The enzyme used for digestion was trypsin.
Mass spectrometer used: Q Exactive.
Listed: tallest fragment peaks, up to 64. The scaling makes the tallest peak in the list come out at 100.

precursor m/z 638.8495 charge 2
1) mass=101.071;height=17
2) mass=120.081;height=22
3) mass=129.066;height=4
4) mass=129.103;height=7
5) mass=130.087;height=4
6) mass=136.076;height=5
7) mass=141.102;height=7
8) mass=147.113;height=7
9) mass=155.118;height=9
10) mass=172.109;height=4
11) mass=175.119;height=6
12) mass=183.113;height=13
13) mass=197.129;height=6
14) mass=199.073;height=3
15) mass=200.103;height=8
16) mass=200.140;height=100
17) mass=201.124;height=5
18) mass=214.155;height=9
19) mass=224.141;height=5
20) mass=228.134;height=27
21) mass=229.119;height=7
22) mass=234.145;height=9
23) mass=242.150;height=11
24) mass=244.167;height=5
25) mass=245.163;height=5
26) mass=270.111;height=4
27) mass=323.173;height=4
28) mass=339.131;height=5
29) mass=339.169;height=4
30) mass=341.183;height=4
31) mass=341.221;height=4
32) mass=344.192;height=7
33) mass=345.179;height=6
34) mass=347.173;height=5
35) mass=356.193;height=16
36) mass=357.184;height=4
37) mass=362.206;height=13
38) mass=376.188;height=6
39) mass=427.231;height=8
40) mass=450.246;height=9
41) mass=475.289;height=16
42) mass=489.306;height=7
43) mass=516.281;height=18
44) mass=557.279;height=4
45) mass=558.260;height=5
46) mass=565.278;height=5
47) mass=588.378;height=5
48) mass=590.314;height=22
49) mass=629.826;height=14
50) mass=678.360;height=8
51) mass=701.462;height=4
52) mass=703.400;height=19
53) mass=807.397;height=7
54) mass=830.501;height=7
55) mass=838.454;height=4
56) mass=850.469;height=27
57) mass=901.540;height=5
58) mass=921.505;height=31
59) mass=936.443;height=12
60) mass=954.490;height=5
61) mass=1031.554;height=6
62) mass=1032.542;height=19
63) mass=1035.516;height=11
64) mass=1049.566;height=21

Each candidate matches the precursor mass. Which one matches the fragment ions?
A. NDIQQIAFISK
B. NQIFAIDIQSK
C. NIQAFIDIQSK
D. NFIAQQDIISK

C; NIQAFIDIQSK. b and y ions that find a matching peak: 2 for A, 8 for B, 12 for C and 3 for D.

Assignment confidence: very high, 99%
Ion assignments: {"147.113": "y(1)+", "234.145": "y(2)+", "362.206": "y(3)+", "475.289": "y(4)+", "590.314": "y(5)+", "703.400": "y(6)+", "850.469": "y(7)+", "921.505": "y(8)+", "1049.566": "y(9)+", "228.134": "b(2)+", "356.193": "b(3)+", "427.231": "b(4)+", "129.103": "y(1)-H2O+", "130.087": "y(1)-NH3+", "344.192": "y(3)-H2O+", "345.179": "y(3)-NH3+", "1031.554": "y(9)-H2O+", "1032.542": "y(9)-NH3+", "516.281": "y(9)-H2O++", "339.169": "b(3)-NH3+", "200.140": "a(2)+", "172.109": "int(QA-CO)", "200.103": "int(QA)", "201.124": "int(ID-CO)", "214.155": "int(IQ-CO)", "229.119": "int(ID)", "242.150": "int(IQ)", "347.173": "int(QAF)", "376.188": "int(FID)", "101.071": "imm(Q)", "120.081": "imm(F)"}